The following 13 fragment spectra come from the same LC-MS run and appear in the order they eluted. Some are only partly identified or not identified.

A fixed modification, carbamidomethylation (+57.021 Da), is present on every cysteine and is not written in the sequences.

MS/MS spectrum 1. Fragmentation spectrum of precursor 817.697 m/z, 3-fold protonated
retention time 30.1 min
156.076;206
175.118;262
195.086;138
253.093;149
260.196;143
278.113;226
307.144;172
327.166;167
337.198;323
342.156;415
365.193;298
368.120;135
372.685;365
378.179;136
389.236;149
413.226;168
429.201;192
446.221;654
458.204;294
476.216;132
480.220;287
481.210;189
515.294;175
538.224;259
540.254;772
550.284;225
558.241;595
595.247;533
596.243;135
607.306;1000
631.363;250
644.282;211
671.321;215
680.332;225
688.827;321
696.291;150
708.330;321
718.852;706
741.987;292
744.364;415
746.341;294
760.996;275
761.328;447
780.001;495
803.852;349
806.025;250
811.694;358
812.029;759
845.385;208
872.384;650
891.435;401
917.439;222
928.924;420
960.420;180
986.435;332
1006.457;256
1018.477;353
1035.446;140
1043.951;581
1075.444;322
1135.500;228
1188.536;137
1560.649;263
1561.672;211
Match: no confident match

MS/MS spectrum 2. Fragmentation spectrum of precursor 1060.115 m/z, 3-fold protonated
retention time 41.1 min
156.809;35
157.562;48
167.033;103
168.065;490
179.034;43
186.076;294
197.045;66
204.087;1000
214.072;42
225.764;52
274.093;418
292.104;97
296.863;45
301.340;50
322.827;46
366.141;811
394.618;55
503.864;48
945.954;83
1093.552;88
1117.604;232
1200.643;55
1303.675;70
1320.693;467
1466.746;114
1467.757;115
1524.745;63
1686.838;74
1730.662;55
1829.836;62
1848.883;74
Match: unassigned

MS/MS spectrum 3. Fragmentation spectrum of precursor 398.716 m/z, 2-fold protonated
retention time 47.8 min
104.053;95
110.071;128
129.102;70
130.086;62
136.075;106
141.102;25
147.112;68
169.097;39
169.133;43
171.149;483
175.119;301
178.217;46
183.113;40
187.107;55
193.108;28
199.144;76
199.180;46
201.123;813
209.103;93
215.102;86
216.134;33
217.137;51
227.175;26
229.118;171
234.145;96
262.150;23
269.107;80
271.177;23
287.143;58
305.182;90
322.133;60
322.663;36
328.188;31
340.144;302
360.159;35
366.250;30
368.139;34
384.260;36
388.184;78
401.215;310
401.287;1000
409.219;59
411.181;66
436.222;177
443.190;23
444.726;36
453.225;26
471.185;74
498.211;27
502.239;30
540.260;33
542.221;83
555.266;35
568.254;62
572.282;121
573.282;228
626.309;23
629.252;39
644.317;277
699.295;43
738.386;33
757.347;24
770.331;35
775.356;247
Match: no confident match

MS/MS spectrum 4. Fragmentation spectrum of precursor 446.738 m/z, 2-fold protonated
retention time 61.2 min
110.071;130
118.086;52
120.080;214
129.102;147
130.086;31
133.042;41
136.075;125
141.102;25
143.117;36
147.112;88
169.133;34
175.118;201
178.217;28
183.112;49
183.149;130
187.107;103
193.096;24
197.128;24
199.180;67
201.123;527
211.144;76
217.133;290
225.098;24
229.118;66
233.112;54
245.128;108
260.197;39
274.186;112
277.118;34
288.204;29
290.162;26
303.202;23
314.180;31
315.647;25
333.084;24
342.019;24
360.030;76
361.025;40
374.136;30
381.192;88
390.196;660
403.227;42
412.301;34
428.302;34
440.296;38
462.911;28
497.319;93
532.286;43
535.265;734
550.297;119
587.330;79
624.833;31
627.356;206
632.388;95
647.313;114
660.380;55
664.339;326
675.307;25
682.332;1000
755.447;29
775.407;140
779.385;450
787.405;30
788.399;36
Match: LPFSCLR
Reliability: 0.75
Runners-up: anything else (prob. 0.25)
Assigned peaks:
y1 +R	175.118
y2 +L	288.204
y4 +SC	535.265
y5 +F	682.332
y6 +P	779.385
y6++	390.196
b2 +LP	211.144
y6-H2O++	381.192
a2	183.149
int. PF-CO	217.133
int. PF	245.128
imm. F	120.080
imm. C(cam)	133.042
Likely also present: RGIIGYDV, charge 2, m/z 446.75; its peaks: y1 118.086, y2 233.112, b4 440.296, b5 497.319, b6 660.380, b7 775.407

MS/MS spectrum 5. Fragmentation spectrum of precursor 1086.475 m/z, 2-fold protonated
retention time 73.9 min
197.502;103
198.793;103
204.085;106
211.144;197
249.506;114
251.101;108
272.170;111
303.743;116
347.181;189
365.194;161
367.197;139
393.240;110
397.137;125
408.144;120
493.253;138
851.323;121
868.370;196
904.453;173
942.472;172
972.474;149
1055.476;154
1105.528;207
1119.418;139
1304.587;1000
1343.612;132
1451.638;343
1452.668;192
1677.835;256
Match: YDHGTFFPMGDEGASSQIGR
Reliability: 0.60
Runners-up: anything else (prob. 0.40)
Assigned peaks:
y9	904.453
y13	1304.587
y14 +F	1451.638
b7	868.370
a2	251.101

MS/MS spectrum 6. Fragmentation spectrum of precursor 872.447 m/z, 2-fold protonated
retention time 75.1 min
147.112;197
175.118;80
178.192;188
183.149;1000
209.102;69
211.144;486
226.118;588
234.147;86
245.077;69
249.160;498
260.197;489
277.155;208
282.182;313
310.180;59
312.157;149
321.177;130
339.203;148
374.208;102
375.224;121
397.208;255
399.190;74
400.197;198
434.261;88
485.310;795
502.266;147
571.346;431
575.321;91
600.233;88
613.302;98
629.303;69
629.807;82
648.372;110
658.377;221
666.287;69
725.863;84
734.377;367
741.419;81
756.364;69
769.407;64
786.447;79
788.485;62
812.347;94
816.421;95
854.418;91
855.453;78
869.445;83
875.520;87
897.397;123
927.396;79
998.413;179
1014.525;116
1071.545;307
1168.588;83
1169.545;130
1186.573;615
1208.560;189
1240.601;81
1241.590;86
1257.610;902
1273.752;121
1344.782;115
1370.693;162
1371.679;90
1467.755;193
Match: not identified

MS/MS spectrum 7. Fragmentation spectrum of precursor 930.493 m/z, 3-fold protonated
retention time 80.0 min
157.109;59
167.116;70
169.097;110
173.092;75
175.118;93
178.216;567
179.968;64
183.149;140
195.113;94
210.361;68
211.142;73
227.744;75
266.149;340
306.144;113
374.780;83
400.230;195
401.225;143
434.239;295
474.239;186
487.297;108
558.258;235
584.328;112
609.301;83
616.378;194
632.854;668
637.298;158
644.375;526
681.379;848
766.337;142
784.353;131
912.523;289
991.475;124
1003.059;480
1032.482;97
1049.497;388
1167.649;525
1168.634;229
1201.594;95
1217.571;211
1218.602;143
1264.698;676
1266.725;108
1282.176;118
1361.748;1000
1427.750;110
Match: none found
Some peaks fit a peptide that may have been co-isolated: EPPPAYEPPAPAPLPPPSAPSLQPSRK, charge 3, m/z 930.16; its peaks: y4 487.297, b7 784.353, y8 912.523, b10 1049.497, y11 1167.649, y12 1264.698, y13 1361.748

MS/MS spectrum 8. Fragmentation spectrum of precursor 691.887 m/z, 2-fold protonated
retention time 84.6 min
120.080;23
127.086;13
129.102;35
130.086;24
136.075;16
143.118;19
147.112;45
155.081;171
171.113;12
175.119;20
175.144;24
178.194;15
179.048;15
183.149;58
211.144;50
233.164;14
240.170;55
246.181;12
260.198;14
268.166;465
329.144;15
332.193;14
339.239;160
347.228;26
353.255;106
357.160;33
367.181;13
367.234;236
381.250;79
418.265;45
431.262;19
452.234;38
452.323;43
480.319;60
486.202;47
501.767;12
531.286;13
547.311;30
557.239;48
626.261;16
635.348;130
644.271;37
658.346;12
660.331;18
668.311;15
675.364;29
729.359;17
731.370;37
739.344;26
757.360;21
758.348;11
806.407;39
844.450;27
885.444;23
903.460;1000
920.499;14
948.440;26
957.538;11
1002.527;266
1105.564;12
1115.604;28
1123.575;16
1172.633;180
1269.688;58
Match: ILGFSTSAKMSLK
Reliability: 0.65
Runners-up: anything else (prob. 0.35)
Assigned peaks:
y1 +K	147.112
y2 +L	260.198
y3 +S	347.228
y12	1269.688
y12++	635.348
b4	431.262
b11	1123.575
y1-H2O	129.102
y1-NH3	130.086
b11-H2O	1105.564
imm. F	120.080
Likely also present: EGTQEEAASTLLLAEAQQGK, charge 3, m/z 692.01; its peaks: y3 332.193, y5 531.286, y6 660.331, y7 731.370, y8 844.450, y9 957.538

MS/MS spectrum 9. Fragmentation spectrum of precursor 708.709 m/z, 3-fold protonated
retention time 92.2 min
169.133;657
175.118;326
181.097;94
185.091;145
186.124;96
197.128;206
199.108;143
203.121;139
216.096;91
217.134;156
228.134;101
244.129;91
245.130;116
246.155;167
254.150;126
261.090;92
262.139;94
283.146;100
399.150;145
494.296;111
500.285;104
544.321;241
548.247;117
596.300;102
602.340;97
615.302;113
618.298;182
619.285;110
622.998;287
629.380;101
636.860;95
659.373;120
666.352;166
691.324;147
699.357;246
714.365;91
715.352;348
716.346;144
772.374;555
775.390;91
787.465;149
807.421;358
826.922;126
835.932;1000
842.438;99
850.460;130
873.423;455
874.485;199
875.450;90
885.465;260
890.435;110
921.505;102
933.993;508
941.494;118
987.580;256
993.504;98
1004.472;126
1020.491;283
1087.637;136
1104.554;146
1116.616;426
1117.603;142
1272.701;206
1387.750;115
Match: not identified

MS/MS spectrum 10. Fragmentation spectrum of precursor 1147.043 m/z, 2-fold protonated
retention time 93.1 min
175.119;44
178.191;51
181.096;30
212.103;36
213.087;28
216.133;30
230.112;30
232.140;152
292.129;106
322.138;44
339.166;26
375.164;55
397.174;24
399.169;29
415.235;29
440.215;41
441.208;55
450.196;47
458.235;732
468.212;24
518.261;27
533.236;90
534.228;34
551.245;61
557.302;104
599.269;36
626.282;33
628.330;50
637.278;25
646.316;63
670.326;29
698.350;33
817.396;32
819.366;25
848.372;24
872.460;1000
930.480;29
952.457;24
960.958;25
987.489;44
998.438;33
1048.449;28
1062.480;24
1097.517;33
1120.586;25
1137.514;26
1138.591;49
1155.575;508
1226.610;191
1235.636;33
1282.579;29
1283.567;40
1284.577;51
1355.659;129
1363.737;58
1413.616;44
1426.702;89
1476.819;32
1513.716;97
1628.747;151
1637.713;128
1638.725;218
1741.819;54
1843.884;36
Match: no peptide assigned
Some peaks fit a peptide that may have been co-isolated: SAYQTIDSAEAPADPFAVPEGR, charge 2, m/z 1146.54; its peaks: y1 175.119, y2 232.140, b3 322.138, b4 450.196, y4 458.235, b5 551.245, y5 557.302, y8 872.460, y9 987.489, y11 1155.575, y12 1226.610, y13 1355.659, y14 1426.702, y16 1628.747

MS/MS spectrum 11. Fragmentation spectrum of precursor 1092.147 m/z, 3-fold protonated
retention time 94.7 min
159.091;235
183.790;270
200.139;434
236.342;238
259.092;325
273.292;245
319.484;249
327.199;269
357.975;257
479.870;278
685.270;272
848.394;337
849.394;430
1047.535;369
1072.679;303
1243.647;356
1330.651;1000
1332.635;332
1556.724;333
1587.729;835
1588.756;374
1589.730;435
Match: no confident match

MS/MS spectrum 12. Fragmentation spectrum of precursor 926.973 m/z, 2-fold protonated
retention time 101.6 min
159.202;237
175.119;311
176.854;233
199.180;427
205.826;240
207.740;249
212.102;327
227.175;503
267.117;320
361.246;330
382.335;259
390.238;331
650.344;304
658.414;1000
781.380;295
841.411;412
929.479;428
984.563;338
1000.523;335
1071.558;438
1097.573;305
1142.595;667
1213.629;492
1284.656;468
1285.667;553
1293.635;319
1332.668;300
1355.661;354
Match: unassigned

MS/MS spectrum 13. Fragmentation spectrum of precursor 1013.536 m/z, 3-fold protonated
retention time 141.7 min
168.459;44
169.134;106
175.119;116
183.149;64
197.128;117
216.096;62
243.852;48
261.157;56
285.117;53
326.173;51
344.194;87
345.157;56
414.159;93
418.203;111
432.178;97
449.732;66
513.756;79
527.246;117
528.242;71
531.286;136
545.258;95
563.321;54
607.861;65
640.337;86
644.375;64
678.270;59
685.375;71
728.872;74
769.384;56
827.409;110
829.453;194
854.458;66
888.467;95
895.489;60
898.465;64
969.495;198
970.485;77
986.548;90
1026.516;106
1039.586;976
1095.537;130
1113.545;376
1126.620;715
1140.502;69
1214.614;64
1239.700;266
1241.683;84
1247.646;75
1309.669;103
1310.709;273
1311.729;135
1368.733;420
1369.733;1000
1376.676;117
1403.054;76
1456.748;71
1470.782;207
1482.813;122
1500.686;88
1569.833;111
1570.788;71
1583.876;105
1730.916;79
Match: no reliable match

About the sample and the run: Origin (species): Homo sapiens. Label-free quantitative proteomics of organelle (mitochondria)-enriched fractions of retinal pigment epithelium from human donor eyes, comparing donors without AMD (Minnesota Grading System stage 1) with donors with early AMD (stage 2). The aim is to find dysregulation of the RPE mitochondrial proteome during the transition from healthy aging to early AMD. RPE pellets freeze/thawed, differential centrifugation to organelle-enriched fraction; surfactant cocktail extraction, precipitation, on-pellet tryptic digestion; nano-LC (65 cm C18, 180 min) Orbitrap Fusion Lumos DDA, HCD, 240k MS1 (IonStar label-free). Digestion of the proteins employed trypsin. These spectra were measured on Orbitrap Fusion Lumos.